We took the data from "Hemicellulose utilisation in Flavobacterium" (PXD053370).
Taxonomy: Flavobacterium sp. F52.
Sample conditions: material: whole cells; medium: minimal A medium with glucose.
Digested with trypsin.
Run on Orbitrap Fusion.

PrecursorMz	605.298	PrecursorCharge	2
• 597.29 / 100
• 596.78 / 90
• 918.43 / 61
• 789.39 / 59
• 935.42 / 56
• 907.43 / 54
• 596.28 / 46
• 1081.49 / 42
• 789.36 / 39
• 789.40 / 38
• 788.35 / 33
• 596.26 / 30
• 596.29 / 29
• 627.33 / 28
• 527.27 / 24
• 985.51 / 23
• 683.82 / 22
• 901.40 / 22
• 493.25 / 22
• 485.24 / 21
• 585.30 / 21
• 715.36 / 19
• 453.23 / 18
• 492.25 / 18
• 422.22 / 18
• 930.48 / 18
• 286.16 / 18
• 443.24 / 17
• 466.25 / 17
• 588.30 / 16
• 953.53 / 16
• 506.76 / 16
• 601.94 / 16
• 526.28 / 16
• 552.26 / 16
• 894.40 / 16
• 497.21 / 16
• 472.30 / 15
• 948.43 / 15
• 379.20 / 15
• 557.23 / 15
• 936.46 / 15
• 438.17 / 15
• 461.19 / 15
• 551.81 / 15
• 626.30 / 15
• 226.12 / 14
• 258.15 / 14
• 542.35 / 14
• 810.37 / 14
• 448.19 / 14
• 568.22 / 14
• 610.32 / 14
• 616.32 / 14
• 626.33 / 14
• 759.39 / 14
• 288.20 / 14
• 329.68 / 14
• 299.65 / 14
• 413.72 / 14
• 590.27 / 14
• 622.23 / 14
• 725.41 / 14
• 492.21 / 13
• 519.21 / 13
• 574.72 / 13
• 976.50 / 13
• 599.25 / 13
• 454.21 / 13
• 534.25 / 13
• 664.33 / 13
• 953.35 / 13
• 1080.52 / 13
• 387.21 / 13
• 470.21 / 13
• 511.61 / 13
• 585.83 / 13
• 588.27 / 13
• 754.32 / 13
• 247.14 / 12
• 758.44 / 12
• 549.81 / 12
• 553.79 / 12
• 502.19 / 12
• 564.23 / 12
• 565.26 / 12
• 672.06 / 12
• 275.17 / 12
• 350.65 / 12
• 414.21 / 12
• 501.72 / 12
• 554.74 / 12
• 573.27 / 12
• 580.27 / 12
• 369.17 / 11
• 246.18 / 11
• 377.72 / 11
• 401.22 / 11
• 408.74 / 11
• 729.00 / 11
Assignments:
597.29: precursor-NH3^2 iso1
596.78: precursor-NH3^2
918.43: y7
935.42: b7
907.43: a7
1081.49: y8
789.40: y6
788.35: b6
596.29: precursor-H2O^2
901.40: y7-NH3
585.30: y4
461.19: b4-NH3
275.17: y2
Candidates:
1) KYEGFYFQK	99%
PTMs: none | Chemical formula: C60H80N12O15 | Monoisotopic mass: 1208.5866 Da | Cleavages seen: 6 of 8 | Neutral mass: 1208.581 Da | Order not fixed by the main ion series: G4-F5, Q8-K9